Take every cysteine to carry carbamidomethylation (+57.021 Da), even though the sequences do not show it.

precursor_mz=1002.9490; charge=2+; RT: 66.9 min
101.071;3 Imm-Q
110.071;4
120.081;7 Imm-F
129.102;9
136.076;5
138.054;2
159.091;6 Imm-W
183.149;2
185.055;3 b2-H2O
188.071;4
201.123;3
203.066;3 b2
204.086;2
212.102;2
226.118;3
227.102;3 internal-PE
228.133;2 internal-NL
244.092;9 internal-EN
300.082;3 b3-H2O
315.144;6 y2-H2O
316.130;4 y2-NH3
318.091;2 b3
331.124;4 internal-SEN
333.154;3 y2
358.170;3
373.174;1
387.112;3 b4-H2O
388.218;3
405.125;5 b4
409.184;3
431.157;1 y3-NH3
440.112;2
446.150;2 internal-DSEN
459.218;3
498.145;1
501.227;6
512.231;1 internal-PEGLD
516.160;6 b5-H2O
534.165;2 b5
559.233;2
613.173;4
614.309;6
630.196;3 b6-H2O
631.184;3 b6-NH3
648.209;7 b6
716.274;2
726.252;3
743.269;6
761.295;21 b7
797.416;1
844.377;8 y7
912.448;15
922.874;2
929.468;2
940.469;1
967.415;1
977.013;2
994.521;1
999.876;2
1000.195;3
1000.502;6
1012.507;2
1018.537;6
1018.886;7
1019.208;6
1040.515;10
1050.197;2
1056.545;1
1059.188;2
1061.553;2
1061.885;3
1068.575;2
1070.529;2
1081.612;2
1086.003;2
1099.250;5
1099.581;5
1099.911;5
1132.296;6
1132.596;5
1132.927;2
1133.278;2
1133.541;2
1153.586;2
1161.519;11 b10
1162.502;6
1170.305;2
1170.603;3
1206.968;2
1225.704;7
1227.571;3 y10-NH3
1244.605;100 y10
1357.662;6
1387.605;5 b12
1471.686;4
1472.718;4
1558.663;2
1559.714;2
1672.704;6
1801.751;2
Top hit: DSDSENLPFRPEGLDQW
Match confidence: 99%
Alternatives: nothing close
PTMs: none; Molecular formula: C87H125N23O32; Share of listed intensity explained: 49%; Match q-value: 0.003; Protein: Peptide YY (Pyy, Q9EPS2); Residues: 82-98; Organism: Mus musculus; Measured neutral mass: 2003.883 Da; Residues the ladder does not order: D1-S2, P8-R10, P11-E12, G13-D15, Q16-W17

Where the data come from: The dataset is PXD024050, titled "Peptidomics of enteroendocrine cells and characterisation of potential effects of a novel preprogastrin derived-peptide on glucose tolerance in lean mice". Source species: Mus musculus. FACS-sorted cells or tissue homogenised in 6 M guanidine HCl, 80% acetonitrile precipitation, HLB µElution SPE, reduction and alkylation; nano-flow LC-MS/MS on Q Exactive Plus, data-dependent acquisition, PEAKS identification. The proteins were cleaved with trypsin.